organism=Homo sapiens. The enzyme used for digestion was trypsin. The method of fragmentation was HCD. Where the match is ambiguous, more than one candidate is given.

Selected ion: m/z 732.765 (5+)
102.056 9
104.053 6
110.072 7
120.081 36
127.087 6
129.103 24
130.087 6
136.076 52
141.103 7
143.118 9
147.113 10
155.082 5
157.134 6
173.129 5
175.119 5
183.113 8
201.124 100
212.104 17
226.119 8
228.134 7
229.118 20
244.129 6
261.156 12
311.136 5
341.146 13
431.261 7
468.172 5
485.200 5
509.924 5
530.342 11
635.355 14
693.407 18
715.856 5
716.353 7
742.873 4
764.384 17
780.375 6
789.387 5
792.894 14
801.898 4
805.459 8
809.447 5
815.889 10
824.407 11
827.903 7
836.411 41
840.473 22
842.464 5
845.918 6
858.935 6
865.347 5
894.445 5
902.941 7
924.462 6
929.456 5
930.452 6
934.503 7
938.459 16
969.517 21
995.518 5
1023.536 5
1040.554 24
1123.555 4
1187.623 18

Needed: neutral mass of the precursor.
3658.789 Da, found by subtracting 1.00728 from the m/z and multiplying the difference by 5.

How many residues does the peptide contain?
Peptide length = 31 residues.

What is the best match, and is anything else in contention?
#1 DLYDDKDGLRKEELNAISGPNEFAEFYNRLK, 0.99

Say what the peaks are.
E immonium (102.06), F immonium (120.08), int. GP-CO (127.09), y1-H2O (129.10), y1-NH3 (130.09), Y immonium (136.08), y1 (147.11), int. GP (155.08), a2 (201.12), int. PN (212.10), int. LN (228.13), b2 (229.12), int. DK (244.13), int. PNE (341.15), y12(3+) (509.92), y4 (530.34), y5 (693.41), y11(2+) (715.86), y11(2+) 13C (716.35), y12(2+) (764.38), b13-H2O(2+) (780.38), y13(2+) (792.89), y14-NH3(2+) (827.90), y14(2+) (836.41), y6 (840.47), b14(2+) (845.92), b15(2+) (902.94), b16-H2O(2+) (929.46), b16(2+) (938.46), y7 (969.52), y8-NH3 (1023.54), y8 (1040.55), y9 (1187.62)

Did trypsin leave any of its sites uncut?
The peptide has 4, after K6, R10, K11 and R29.